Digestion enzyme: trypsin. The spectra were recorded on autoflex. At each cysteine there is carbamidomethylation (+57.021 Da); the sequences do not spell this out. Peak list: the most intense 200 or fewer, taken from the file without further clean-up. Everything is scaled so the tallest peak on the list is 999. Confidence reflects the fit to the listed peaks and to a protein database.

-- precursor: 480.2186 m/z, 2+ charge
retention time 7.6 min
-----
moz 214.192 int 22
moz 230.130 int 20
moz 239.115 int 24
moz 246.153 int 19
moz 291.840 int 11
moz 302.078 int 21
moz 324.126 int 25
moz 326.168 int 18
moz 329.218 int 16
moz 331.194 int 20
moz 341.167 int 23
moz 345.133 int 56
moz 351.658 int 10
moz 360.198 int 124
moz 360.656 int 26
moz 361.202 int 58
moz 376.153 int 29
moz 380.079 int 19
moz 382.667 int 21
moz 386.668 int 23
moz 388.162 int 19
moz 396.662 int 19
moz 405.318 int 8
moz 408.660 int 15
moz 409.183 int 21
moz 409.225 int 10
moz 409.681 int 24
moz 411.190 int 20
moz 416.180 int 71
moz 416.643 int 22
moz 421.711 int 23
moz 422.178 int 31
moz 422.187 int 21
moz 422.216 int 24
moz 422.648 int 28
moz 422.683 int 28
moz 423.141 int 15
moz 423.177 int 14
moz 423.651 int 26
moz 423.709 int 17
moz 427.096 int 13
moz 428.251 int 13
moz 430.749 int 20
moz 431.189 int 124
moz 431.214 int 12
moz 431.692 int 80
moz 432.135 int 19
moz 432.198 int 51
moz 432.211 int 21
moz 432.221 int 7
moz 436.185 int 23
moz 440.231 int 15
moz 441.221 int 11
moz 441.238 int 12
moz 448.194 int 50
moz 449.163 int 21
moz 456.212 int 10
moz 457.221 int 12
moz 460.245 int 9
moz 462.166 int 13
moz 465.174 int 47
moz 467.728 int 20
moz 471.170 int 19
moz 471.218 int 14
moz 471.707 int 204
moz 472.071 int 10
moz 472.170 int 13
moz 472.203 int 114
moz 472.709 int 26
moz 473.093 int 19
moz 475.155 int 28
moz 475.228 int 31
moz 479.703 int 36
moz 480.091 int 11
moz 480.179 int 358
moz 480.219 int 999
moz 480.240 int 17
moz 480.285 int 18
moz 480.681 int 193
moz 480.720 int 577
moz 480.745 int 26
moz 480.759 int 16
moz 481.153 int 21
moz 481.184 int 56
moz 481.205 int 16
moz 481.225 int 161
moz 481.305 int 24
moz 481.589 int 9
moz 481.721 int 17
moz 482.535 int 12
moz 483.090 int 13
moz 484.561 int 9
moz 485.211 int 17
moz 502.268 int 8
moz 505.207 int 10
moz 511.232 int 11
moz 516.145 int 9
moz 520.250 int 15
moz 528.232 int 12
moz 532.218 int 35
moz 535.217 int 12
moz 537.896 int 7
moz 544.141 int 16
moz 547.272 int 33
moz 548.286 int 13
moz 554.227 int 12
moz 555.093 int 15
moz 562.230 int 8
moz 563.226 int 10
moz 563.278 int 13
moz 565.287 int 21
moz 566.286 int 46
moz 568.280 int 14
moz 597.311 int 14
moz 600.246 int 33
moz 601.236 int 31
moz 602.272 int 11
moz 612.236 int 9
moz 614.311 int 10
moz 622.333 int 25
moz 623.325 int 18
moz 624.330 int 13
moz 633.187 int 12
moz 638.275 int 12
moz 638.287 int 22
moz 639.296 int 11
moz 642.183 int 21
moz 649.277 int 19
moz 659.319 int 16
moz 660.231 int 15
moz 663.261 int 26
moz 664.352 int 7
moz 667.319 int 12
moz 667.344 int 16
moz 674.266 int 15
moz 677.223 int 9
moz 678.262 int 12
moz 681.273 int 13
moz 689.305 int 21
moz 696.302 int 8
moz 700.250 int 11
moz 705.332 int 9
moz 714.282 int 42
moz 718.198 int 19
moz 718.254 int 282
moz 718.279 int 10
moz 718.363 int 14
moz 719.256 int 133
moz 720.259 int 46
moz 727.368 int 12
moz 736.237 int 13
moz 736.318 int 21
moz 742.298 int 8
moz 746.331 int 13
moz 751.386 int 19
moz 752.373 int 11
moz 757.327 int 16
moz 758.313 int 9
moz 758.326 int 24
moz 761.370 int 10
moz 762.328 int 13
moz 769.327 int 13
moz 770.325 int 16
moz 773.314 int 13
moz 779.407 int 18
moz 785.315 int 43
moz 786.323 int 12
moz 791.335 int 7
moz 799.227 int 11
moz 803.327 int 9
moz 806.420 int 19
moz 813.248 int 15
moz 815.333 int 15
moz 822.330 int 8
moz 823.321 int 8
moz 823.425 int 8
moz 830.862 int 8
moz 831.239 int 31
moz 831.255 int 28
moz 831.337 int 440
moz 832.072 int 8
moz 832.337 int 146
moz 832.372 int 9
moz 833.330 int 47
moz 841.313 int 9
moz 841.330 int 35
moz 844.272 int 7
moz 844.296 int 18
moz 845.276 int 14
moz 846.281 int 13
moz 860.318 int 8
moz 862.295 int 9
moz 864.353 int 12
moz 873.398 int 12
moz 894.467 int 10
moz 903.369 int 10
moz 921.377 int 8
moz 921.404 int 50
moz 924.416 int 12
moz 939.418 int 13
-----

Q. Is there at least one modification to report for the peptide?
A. Modified: yes (phosphorylation on Y3).

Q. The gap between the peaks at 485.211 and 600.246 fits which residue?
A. A gap of 115.035 fits aspartate (D), residue mass 115.027.

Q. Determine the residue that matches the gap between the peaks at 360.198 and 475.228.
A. A difference of 115.030 is observed; it matches aspartate (D), residue mass 115.027.

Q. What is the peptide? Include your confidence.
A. KIY[+79.9663]DGGAR
Certainty: 99%

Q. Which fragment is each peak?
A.
214.192  a2
246.153  y2
360.198  y4
361.202  y4 13C
416.180  y7++
457.221  a3
471.218  precursor-H2O++
471.707  precursor-NH3++
475.228  y5
480.219  precursor++
485.211  b3
600.246  b4
700.250  y6-H2O
714.282  b6
718.254  y6
719.256  y6 13C
720.259  y6 13C2
757.327  a7
785.315  b7
786.323  b7 13C
831.337  y7
832.337  y7 13C

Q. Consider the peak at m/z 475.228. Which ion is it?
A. m/z 475.228 is due to y5, that is, the last 5 residues (DGGAR), charge 1+.

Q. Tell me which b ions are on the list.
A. b3, b4, b6 and b7.

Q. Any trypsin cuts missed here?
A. Missed cleavage count: 1; located after K1.